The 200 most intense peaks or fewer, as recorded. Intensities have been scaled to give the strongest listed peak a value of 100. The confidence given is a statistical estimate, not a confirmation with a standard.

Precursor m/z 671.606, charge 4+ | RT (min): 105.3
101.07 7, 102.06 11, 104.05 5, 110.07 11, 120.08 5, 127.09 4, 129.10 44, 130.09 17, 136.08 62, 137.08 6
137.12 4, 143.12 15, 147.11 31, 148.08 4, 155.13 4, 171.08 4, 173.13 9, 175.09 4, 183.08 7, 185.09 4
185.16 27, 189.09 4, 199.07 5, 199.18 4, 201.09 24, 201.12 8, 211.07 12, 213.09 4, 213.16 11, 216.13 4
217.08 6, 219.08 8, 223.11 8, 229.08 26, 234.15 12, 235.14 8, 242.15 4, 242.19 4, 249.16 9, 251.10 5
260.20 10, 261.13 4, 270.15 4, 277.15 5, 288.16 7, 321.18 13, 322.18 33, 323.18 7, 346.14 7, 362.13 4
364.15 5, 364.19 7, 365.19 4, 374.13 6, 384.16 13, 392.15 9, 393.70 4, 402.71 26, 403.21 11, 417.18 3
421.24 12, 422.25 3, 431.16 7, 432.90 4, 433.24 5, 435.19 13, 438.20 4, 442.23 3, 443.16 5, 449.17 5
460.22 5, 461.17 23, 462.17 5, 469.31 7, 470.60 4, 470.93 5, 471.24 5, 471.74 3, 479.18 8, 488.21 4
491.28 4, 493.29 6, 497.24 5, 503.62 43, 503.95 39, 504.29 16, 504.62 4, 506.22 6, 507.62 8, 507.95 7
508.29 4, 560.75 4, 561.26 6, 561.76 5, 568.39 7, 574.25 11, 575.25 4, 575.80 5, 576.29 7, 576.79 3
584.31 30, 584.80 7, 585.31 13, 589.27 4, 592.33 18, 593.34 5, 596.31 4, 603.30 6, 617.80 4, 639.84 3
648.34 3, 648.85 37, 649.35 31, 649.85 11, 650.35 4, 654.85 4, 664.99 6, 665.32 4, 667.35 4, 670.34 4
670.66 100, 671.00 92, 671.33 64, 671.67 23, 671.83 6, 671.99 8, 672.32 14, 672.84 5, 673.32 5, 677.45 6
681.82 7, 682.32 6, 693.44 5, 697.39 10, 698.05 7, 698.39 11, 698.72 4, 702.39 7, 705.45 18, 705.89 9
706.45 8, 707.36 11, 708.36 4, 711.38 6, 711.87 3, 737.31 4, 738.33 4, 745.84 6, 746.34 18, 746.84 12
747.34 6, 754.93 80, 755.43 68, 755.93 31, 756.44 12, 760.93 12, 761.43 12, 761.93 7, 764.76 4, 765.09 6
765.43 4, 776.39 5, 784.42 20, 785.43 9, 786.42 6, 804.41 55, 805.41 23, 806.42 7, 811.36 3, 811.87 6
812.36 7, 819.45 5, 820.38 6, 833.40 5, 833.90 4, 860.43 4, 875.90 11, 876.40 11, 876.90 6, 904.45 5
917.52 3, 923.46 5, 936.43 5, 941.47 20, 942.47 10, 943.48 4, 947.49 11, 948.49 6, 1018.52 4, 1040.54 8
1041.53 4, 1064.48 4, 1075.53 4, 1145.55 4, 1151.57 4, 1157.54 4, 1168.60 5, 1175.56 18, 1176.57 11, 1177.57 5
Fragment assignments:
147.11 → y1 +K
234.15 → y2 +S
321.18 → y3 +S
491.28 → y5 +GI
592.33 → y6 +T
707.36 → y7 +D
804.41 → y8 +P
402.71 → y8++
941.47 → y9 +H
471.24 → y9++
1040.54 → y10 +V
1168.60 → y11 +Q
584.80 → y11++
648.85 → y12++ +K
432.90 → y12+++
470.60 → y13+++ +L
754.93 → y14++ +V
503.62 → y14+++
217.08 → b2 +ES
1175.56 → b9
129.10 → y1-H2O
130.09 → y1-NH3
216.13 → y2-H2O
288.16 → y6-NH3++
393.70 → y8-H2O++
923.46 → y9-H2O
1151.57 → y11-NH3
575.80 → y11-H2O++
576.29 → y11-NH3++
639.84 → y12-H2O++
199.07 → b2-H2O
362.13 → b3-H2O
449.17 → b4-H2O
102.06 → a1
189.09 → a2
667.35 → precursor-NH3++++
173.13 → int SI-CO
185.09 → int PD-CO
185.16 → int VL-CO
201.12 → int SI
213.09 → int PD
213.16 → int VL
223.11 → int SY-CO
242.19 → int LK
249.16 → int IY-CO
251.10 → int SY
277.15 → int IY
364.19 → int YSI
365.19 → int QVH
469.31 → int VLKQ
493.29 → int KQVH
596.31 → int YVYK(ac)
101.07 → immonium Q
110.07 → immonium H
136.08 → immonium Y
143.12 → immonium K(ac)
137.08 → immonium Y M+1
403.21 → y8++ M+1
433.24 → y12+++ M+1
470.93 → y13+++ M+1
471.74 → y9++ M+1
503.95 → y14+++ M+1
504.29 → y14+++ M+2
504.62 → y14+++ M+3
593.34 → y6 M+1
649.35 → y12++ M+1
649.85 → y12++ M+2
650.35 → y12++ M+3
708.36 → y7 M+1
755.43 → y14++ M+1
755.93 → y14++ M+2
756.44 → y14++ M+3
805.41 → y8 M+1
806.42 → y8 M+2
942.47 → y9 M+1
943.48 → y9 M+2
1041.53 → y10 M+1
1176.57 → b9 M+1
1177.57 → b9 M+2
Match: ESYSIYVYK(ac)VLKQVHPDTGISSK
Chance of being right: 60%
Could also be: (ac)-ESYSIYVYKVLKQVHPDTGISSK - 35%
Precursor neutral mass: 2682.395 Da

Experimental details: The sample under study is from Homo sapiens. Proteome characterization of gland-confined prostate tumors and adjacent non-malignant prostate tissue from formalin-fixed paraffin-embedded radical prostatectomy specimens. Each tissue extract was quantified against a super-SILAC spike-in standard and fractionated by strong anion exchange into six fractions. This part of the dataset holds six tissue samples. Recorded for this sample: material: FFPE prostate tissue; extract: whole cell protein extract; method: super-SILAC spike-in, SAX fractionation, Q Exactive. Digestion was done with trypsin. Frag. method: HCD.